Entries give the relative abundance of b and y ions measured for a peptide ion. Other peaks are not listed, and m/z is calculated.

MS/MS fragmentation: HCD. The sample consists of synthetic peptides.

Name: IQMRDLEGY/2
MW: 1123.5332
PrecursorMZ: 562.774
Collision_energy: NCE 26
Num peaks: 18
182.081 450 y1
239.103 739 y2
242.150 360 b2
322.663 20 b5(2+)
368.145 50 y3
373.190 20 b3
379.205 30 b6(2+)
443.726 130 b7(2+)
472.237 110 b8(2+)
506.232 90 y8(2+)
529.292 40 b4
644.318 70 b5
752.357 110 y6
757.403 250 b6
883.398 939 y7
886.445 999 b7
943.467 450 b8
1011.456 280 y8

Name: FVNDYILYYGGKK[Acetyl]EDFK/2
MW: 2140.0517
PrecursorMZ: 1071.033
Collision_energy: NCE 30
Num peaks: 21
147.113 120 y1
247.144 340 b2
294.181 470 y2
361.187 160 b3
409.208 160 y3
476.214 500 b4
538.251 150 y4
639.277 420 b5
708.356 290 y5
751.898 40 y12(2+)
752.361 280 b6
836.451 90 y6
865.445 60 b7
893.473 200 y7
947.965 130 y15(2+)
950.494 809 y8
1113.557 999 y9
1276.621 919 y10
1389.705 849 y11
1502.789 310 y12
1665.852 50 y13

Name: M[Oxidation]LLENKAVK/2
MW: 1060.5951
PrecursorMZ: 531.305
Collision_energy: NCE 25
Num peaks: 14
147.113 300 y1
246.181 120 y2
261.127 420 b2
317.218 120 y3
374.211 270 b3
401.245 60 y7(2+)
503.253 100 b4
559.356 180 y5
688.399 549 y6
745.391 40 b6
801.483 999 y7
816.428 80 b7
914.567 110 y8
915.497 200 b8

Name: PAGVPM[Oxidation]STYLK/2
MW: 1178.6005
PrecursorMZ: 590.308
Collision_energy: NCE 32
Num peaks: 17
147.113 80 y1
169.097 390 b2
226.119 919 b3
260.197 60 y2
325.187 420 b4
423.260 40 y3
428.218 140 y7(2+)
524.308 40 y4
569.275 10 b6
611.340 60 y5
757.355 10 b8
758.375 30 y6
855.428 999 y7
920.418 20 b9
954.496 20 y8
1011.518 180 y9
1082.555 150 y10

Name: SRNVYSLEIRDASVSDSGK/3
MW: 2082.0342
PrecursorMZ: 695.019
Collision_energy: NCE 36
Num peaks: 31
147.113 230 y1
204.134 290 y2
244.140 40 b2
291.166 539 y3
358.183 20 b3
406.193 60 y4
457.252 30 b4
493.225 100 y5
567.791 210 y11(2+)
592.294 20 y6
609.833 50 b10(2+)
620.315 30 b5
667.347 170 b11(2+)
702.865 30 b12(2+)
707.347 60 b6
732.370 70 y14(2+)
746.381 180 b13(2+)
750.363 40 y8
795.915 110 b14(2+)
813.902 70 y15(2+)
820.431 60 b7
839.431 90 b15(2+)
863.436 30 y16(2+)
865.390 40 y9
896.945 999 b16(2+)
920.458 30 y17(2+)
940.461 120 b17(2+)
949.474 270 b8
968.972 170 b18(2+)
1062.558 20 b9
1134.575 10 y11

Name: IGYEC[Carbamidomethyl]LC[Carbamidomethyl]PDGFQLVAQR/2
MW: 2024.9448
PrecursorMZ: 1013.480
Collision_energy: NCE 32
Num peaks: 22
171.113 20 b2
175.119 120 y1
303.178 80 y2
334.176 90 b3
374.215 310 y3
463.219 90 b4
473.283 130 y4
565.801 20 y10(2+)
586.367 90 y5
623.249 140 b5
645.817 40 y11(2+)
714.426 80 y6
736.333 50 b6
861.494 30 y7
896.364 30 b7
918.516 350 y8
1033.542 50 y9
1130.595 999 y10
1290.626 440 y11
1403.710 140 y12
1563.741 100 y13
1692.783 20 y14

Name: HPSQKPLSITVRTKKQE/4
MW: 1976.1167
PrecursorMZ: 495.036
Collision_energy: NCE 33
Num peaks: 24
148.060 170 y1
235.119 340 b2
276.119 50 y2
322.151 40 b3
338.182 70 b6(2+)
394.724 40 b7(2+)
404.214 70 y3
450.210 80 b4
467.280 290 y12(3+)
495.291 999 y8(2+)
551.833 60 y9(2+)
568.009 40 b15(3+)
578.305 50 b5
581.676 80 y15(3+)
595.349 420 y10(2+)
610.695 30 b16(3+)
614.027 609 y16(3+)
651.891 240 y11(2+)
700.417 629 y12(2+)
764.464 60 y13(2+)
789.458 20 y6
872.010 30 y15(2+)
989.574 50 y8
1189.690 40 y10